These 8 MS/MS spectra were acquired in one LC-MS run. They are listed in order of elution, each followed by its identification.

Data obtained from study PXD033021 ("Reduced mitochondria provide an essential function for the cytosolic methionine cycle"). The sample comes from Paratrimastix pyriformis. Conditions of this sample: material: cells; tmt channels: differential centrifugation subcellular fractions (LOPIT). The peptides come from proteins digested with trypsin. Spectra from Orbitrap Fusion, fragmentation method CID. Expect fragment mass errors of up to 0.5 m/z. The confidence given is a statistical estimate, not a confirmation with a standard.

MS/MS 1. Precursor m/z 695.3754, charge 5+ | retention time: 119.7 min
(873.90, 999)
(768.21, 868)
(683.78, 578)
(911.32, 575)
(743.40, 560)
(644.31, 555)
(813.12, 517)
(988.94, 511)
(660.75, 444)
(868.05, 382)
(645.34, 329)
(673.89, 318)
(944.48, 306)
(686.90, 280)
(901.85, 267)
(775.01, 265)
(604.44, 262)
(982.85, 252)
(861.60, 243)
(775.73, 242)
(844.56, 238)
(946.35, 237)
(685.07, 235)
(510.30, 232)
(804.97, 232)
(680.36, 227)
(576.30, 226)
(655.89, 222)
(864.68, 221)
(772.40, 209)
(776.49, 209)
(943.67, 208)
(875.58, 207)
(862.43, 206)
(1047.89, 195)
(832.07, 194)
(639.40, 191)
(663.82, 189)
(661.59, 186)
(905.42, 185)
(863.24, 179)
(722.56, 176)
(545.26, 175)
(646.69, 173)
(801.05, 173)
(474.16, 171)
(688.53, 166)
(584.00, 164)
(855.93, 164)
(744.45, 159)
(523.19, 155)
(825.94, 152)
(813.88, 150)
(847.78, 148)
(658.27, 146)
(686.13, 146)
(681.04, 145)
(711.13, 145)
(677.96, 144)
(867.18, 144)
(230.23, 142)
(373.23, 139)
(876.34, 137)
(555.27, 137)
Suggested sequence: [+229.1629]-VDTVVISTQHAEDVSNEVLRPALMEHVVR
Match confidence: 99%
Other candidates: none
Mods: a TMT 6/10/11-plex tag on the N-terminus; Molecular formula: C147[13C]4H251N42[15N]O48S; Mass error: +1.7 ppm; Bond coverage: 12 of 28; Taxon: Paratrimastix pyriformis; Order not fixed by the main ion series: V1-T3, I6-S7, T8-D13, E17-V18, L19-M24, V27-R29
Fragment ions: {"y3": 373.23, "y4": 510.30, "b3": 545.26, "y5": 639.40, "b4": 644.31, "y11^2": 660.75, "b5": 743.40, "b5 iso1": 744.45, "y13^2": 775.01, "b13^2": 813.12, "y14^2": 832.07, "y15^2": 875.58, "b7": 943.67}

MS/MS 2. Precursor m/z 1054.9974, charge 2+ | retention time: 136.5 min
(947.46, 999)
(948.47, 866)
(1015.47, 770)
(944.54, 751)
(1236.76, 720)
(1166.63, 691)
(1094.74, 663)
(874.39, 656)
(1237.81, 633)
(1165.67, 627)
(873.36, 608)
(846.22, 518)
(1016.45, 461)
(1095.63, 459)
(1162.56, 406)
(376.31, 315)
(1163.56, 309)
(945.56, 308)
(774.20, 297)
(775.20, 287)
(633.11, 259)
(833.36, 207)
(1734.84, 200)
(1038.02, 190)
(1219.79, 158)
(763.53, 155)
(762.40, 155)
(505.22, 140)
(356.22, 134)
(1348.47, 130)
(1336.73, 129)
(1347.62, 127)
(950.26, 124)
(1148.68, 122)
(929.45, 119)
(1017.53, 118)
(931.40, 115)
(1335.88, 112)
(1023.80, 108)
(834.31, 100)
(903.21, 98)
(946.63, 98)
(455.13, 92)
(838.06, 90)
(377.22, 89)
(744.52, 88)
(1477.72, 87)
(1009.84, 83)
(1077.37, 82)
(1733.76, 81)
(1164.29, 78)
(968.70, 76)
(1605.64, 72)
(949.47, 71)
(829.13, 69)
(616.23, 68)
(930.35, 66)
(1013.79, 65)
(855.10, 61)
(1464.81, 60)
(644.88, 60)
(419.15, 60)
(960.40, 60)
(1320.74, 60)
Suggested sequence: [+42.0106]-MMNPEEVAAFNAEQEK[+229.1629]
Match confidence: 99%
Other candidates: none
Mods: acetylation on the N-terminus and a TMT 6/10/11-plex tag on K16; Molecular formula: C87[13C]4H142N21[15N]O31S2; Mass error: +2.1 ppm; Bond coverage: 13 of 15; Taxon: Paratrimastix pyriformis; Order not fixed by the main ion series: P4-E5, E13-Q14
Fragment ions: {"y1": 376.31, "y1 iso1": 377.22, "b3": 419.15, "y2": 505.22, "y3-17": 616.23, "y4-18": 744.52, "y4": 762.40, "b6": 774.20, "y5": 833.36, "y5 iso1": 834.31, "y13^2": 846.22, "b7": 873.36, "y14^2": 903.21, "y6-18": 929.45, "y6-18 iso1": 930.35, "b8": 944.54, "b8 iso1": 945.56, "y6": 947.46, "y15^2": 968.70, "b9": 1015.47, "b9 iso1": 1016.45, "y7": 1094.74, "y7 iso1": 1095.63, "y8-17": 1148.68, "b10": 1162.56, "b10 iso1": 1163.56, "y8": 1165.67, "y9-17": 1219.79, "y9": 1236.76, "y9 iso1": 1237.81, "y10": 1335.88, "b12": 1347.62, "b12 iso1": 1348.47, "y11": 1464.81, "b15": 1733.76}

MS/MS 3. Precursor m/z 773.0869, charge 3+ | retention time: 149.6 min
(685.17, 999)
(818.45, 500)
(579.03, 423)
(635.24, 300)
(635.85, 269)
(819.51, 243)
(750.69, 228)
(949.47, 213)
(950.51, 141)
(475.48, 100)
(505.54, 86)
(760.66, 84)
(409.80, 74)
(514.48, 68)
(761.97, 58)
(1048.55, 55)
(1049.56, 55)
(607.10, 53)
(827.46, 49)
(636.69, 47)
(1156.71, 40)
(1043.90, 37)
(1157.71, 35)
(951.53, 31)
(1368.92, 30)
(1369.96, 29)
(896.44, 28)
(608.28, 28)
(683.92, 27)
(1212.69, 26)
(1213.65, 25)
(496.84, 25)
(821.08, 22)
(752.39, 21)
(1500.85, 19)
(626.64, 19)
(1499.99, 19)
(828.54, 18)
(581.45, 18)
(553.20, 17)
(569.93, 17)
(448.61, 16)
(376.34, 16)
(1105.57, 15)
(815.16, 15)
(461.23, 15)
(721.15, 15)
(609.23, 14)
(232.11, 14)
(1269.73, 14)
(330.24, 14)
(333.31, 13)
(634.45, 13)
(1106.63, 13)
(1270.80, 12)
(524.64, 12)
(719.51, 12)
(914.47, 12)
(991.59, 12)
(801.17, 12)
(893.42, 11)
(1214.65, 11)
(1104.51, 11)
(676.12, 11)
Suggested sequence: [+229.1629]-LNQLESLELVMPIM[+15.9949]QTGR
Match confidence: 99%
Other candidates: none
Mods: a TMT 6/10/11-plex tag on the N-terminus and oxidation on M14; Molecular formula: C97[13C]4H174N25[15N]O31S2; Mass error: +0.2 ppm; Bond coverage: 6 of 17; Taxon: Paratrimastix pyriformis; Order not fixed by the main ion series: L1-E5, S6-L7, P12-R18
Fragment ions: {"y7^2": 409.80, "y8^2": 475.48, "b7-18^2": 505.54, "b7^2": 514.48, "b8^2": 579.03, "b9^2": 635.24, "b10^2": 685.17, "b11^2": 750.69, "y7": 818.45, "y7 iso1": 819.51, "b5": 827.46, "b5 iso1": 828.54, "b6-18": 896.44, "y8": 949.47, "y8 iso1": 950.51, "y9": 1048.55, "b8": 1156.71, "b8 iso1": 1157.71, "b9": 1269.73, "b9 iso1": 1270.80, "b10": 1368.92, "b10 iso1": 1369.96}

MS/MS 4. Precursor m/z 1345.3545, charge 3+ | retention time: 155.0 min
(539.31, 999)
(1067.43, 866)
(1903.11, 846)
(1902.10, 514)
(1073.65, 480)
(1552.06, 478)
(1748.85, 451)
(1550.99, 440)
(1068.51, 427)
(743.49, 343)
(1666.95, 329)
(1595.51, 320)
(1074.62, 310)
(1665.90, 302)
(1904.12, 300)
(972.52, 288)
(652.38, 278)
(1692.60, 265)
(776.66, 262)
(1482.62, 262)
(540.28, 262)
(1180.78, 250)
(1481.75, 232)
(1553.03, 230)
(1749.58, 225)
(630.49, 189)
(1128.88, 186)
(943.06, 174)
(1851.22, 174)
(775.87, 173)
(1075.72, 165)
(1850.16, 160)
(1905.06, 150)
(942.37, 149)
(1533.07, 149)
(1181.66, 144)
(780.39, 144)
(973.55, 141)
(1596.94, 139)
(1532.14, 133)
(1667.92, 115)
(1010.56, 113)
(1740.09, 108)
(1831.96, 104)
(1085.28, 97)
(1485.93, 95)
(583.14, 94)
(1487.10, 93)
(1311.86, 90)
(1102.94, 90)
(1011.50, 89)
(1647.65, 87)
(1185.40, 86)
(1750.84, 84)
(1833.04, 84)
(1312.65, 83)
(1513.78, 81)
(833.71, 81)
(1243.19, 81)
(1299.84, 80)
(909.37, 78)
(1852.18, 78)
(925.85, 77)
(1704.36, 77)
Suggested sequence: [+229.1629]-TEAVLTQTPEGEEDTAPSVALDPC[+57.0215]LGLTEGALPGPLR
Match confidence: 99%
Other candidates: none
Mods: a TMT 6/10/11-plex tag on the N-terminus and carbamidomethylation on C24; Molecular formula: C171[13C]4H286N43[15N]O62S; Mass error: +0.3 ppm; Bond coverage: 19 of 36; Taxon: Paratrimastix pyriformis; Order not fixed by the main ion series: T1-V4, P9-E10, G11-E12, E13-T15, P17-V19, P23-L25, G26-L27, G30-A31, P33-R37
Fragment ions: {"y5": 539.31, "y5 iso1": 540.28, "b4": 630.49, "y6": 652.38, "b5": 743.49, "y15^2": 775.87, "y8": 780.39, "y16^2": 833.71, "y9": 909.37, "y18^2": 925.85, "b7": 972.52, "b7 iso1": 973.55, "y10": 1010.56, "y10 iso1": 1011.50, "y21^2": 1067.43, "b8": 1073.65, "b8 iso1": 1074.62, "y22^2": 1102.94, "b20^2": 1128.88, "y12": 1180.78, "y12 iso1": 1181.66, "b21^2": 1185.40, "b10": 1299.84, "b12": 1485.93, "b12 iso1": 1487.10, "y30^2": 1532.14, "y15": 1550.99, "y15 iso1": 1552.06, "y31^2": 1595.51, "b13-18": 1596.94, "y16": 1665.90, "y16 iso1": 1666.95, "b32^2": 1748.85, "y18": 1850.16, "y18 iso1": 1851.22, "b16": 1902.10}

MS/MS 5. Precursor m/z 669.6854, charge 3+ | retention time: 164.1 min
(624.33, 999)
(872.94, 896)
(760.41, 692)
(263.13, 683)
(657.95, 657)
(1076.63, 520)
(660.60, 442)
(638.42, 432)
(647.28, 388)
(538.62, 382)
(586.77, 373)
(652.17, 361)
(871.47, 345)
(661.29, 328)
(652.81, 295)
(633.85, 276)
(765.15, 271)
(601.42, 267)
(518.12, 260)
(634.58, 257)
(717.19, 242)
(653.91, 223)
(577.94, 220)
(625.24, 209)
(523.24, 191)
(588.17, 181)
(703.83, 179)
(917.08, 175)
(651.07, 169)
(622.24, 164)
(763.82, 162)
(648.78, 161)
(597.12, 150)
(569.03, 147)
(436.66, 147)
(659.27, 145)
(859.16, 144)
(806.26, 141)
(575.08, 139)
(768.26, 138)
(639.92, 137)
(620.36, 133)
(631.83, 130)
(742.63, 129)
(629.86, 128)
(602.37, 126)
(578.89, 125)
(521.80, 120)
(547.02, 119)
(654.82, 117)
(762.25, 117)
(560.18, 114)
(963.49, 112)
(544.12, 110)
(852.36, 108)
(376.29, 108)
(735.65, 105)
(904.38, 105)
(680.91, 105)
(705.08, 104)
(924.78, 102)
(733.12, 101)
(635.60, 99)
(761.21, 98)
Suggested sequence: [+229.1629]-ALWGDVYNVLDDIER
Match confidence: 90%
Other candidates: none
Mods: a TMT 6/10/11-plex tag on the N-terminus; Molecular formula: C88[13C]4H140N21[15N]O28; Mass error: +1.6 ppm; Bond coverage: 6 of 14; Taxon: Paratrimastix pyriformis; Order not fixed by the main ion series: A1-V6, Y7-N8, D11-I13
Fragment ions: {"y9^2": 569.03, "b8^2": 575.08, "b9^2": 624.33, "y5": 647.28, "b10^2": 680.91, "y6": 760.41, "b13^2": 852.36, "b6": 871.47, "b14^2": 917.08}

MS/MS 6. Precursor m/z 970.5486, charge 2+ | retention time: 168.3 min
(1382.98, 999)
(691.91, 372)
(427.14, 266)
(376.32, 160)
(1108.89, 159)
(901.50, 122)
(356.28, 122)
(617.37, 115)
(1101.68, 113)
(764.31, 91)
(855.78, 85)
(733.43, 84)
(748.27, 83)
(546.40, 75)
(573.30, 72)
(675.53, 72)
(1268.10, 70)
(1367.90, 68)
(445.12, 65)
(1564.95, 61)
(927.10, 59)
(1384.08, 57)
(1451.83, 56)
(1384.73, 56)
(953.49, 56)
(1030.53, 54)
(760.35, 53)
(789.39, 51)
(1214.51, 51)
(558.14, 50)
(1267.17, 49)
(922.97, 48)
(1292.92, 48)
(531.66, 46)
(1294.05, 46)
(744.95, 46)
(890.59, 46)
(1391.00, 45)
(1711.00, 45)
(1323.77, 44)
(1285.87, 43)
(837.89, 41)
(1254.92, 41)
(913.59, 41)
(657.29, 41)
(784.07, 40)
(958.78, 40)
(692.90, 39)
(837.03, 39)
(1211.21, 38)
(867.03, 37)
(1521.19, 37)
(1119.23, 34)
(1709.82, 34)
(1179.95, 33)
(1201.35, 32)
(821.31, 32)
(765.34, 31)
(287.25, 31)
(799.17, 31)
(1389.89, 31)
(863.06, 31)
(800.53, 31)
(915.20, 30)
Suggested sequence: [+42.0106]-MLSAIPALAEHFGAIK[+229.1629]
Match confidence: 99%
Other candidates: none
Mods: acetylation on the N-terminus and a TMT 6/10/11-plex tag on K16; Molecular formula: C87[13C]4H147N20[15N]O23S; Mass error: +1.2 ppm; Bond coverage: 12 of 15; Taxon: Paratrimastix pyriformis; Order not fixed by the main ion series: M1-L2, A7-L8, G13-A14
Fragment ions: {"b2": 287.25, "b3-18": 356.28, "y1": 376.32, "b4-18": 427.14, "b4": 445.12, "b5": 558.14, "y4": 617.37, "y11^2": 691.91, "y12^2": 748.27, "y5": 764.31, "y5 iso1": 765.34, "y13^2": 784.07, "y6": 901.50, "y7": 1030.53, "y8": 1101.68, "y10": 1285.87, "b12": 1323.77, "y11": 1382.98, "y11 iso1": 1384.08, "b14": 1451.83, "b15": 1564.95}

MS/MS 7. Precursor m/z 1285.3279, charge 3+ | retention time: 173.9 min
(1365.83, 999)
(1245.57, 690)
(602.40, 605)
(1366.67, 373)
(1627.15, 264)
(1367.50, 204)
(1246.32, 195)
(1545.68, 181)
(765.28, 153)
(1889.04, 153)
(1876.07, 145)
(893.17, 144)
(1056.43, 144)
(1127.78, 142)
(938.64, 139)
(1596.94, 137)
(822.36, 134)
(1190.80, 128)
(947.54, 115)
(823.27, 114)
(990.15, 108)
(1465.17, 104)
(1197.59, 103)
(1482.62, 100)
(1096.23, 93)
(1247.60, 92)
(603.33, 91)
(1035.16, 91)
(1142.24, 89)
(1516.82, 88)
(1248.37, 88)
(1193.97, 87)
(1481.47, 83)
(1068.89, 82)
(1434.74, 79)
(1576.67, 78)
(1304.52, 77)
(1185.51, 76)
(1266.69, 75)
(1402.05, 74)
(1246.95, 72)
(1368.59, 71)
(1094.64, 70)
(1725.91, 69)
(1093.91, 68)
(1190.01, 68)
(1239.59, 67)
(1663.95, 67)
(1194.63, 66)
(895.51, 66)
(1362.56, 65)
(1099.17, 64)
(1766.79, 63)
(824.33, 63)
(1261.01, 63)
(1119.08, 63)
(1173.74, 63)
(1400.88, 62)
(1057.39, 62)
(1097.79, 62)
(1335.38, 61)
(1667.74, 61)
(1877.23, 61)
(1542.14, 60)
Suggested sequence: [+229.1629]-TQM[+15.9949]LIDDGFVPSINVPSIYEVYAYAGYPEK[+229.1629]
Match confidence: 90%
Other candidates: none
Mods: a TMT 6/10/11-plex tag on the N-terminus, oxidation on M3 and a TMT 6/10/11-plex tag on K30; Molecular formula: C173[13C]8H271N35[15N]2O53S; Mass error: +1.1 ppm; Bond coverage: 10 of 29; Taxon: Paratrimastix pyriformis; Order not fixed by the main ion series: T1-D6, D7-F9, P11-V15, P16-Y22, P28-K30
Fragment ions: {"y3": 602.40, "y3 iso1": 603.33, "y4": 765.28, "y5": 822.36, "b15^2": 938.64, "b6": 947.54, "y15^2": 990.15, "y7": 1056.43, "y7 iso1": 1057.39, "y8": 1127.78, "y20^2": 1245.57, "b9": 1266.69, "b10": 1365.83, "b10 iso1": 1366.67, "a11": 1434.74, "b24^2": 1481.47, "b25^2": 1516.82, "b26^2": 1545.68, "b27^2": 1627.15, "y12-18": 1663.95, "b15": 1876.07, "b15 iso1": 1877.23}

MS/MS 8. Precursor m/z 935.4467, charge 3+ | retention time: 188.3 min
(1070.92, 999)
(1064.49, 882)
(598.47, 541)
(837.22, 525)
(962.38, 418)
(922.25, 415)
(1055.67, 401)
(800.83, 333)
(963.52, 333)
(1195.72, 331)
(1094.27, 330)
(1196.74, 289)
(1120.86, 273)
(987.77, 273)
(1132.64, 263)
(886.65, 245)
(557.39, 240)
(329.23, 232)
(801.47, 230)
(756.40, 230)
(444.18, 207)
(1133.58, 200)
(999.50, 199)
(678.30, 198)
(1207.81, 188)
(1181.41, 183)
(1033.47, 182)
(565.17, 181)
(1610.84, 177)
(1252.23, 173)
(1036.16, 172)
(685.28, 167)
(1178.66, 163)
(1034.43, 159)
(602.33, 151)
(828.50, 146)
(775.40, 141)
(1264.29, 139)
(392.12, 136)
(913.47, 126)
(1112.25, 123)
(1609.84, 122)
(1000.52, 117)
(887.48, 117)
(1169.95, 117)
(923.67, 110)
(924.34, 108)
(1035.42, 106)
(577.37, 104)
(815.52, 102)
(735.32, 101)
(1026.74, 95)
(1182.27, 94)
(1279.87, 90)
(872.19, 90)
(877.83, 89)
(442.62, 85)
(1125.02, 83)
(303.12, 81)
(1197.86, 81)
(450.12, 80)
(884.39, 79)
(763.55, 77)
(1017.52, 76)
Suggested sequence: [+42.0106]-MEFDLGNLAVFDNTPVDQAQIDGPR
Match confidence: 99%
Other candidates: none
Mods: acetylation on the N-terminus; Molecular formula: C122H186N32O42S; Mass error: +2.1 ppm; Bond coverage: 17 of 24; Taxon: Paratrimastix pyriformis; Order not fixed by the main ion series: M1-E2, N7-L8, D12-T14, P15-V16, G23-R25
Fragment ions: {"b2": 303.12, "y3": 329.23, "y4": 444.18, "b3": 450.12, "y5": 557.39, "b4": 565.17, "y11^2": 598.47, "b5": 678.30, "y6": 685.28, "b6": 735.32, "y7": 756.40, "y14^2": 763.55, "y15^2": 837.22, "y8": 884.39, "y16^2": 886.65, "y17^2": 922.25, "b8": 962.38, "y9": 999.50, "y9 iso1": 1000.52, "y19-18^2": 1026.74, "b9": 1033.47, "y20^2": 1064.49, "y21^2": 1120.86, "b10": 1132.64, "b10 iso1": 1133.58, "b21^2": 1181.41, "y11": 1195.72, "y11 iso1": 1196.74, "b14": 1609.84}